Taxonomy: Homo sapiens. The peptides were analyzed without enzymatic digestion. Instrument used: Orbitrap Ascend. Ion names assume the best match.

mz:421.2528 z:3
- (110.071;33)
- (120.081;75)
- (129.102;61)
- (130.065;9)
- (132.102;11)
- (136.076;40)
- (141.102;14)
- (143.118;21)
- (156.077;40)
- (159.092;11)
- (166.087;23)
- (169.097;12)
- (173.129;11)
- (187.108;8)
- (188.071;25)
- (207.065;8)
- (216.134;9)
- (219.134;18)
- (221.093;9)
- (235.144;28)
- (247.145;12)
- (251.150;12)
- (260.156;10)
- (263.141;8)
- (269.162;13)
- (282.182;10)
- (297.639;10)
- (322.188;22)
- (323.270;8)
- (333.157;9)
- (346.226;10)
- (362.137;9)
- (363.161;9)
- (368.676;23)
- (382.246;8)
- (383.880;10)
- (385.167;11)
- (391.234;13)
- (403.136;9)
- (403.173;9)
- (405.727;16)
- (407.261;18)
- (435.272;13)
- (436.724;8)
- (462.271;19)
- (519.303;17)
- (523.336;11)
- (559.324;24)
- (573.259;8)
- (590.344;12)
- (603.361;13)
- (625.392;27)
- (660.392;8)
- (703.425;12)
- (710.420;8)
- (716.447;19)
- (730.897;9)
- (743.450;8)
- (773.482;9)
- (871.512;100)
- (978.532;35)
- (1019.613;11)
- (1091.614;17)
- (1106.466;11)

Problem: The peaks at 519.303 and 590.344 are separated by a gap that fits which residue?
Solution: Difference 71.041, in line with alanine (A) (residue mass 71.037).

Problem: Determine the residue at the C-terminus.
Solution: It is histidine (H).

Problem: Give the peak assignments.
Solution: 156.077 is y1 | 269.162 is y2 | 382.246 is y3 | 519.303 is y4 | 260.156 is y4^2 | 590.344 is y5 | 703.425 is y6 | 871.512 is y8 | 391.234 is b3 | 559.324 is b5 | 743.450 is b7 | 251.150 is y2-H2O | 282.182 is internal PAI | 322.188 is internal IAH | 435.272 is internal IAHL | 603.361 is internal PAIAHL | 110.071 is immonium H | 136.076 is immonium Y

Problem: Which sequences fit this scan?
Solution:
- KYVPAIAHLIH: secure

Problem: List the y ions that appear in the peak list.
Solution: y1, y2, y3, y4, y5, y6 and y8.